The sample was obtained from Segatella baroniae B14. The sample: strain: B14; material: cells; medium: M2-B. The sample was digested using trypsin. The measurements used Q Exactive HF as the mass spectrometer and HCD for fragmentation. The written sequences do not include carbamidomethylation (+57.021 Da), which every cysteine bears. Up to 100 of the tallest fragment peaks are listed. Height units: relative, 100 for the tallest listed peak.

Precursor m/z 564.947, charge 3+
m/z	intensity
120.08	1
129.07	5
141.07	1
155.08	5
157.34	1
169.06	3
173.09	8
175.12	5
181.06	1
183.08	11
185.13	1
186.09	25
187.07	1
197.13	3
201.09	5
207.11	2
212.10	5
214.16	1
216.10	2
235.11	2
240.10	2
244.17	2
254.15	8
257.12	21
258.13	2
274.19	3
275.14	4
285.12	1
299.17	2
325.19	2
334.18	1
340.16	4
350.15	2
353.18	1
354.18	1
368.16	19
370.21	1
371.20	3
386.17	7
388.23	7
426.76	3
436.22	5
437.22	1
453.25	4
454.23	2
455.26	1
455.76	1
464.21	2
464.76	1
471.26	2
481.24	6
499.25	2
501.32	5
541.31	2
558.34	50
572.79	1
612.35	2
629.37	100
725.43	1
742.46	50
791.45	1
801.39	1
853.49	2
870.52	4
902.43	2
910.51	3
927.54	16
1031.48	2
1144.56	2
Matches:
1) SQSFVIETHEQYPK	90%
Molecular formula: C76H113N19O25 | Cleavages seen: 6 of 13 | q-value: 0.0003 | Taxon: Segatella baroniae | Precursor neutral mass: 1691.819 Da
Peaks accounted for:
120.08 → imm F
216.10 → b2
244.17 → y2
275.14 → a3
285.12 → b3-H2O
572.79 → y9++
801.39 → y6
902.43 → y7
1031.48 → y8
1144.56 → y9
Likely also present: EAGQIAGLNVR, charge 2, m/z 564.31; its peaks: y1 175.12, b2 201.09, y2 274.19, b4 386.17, y3 388.23, b5 499.25, y4 501.32, y5 558.34, y6 629.37, y7 742.46, y8 870.52, y9 927.54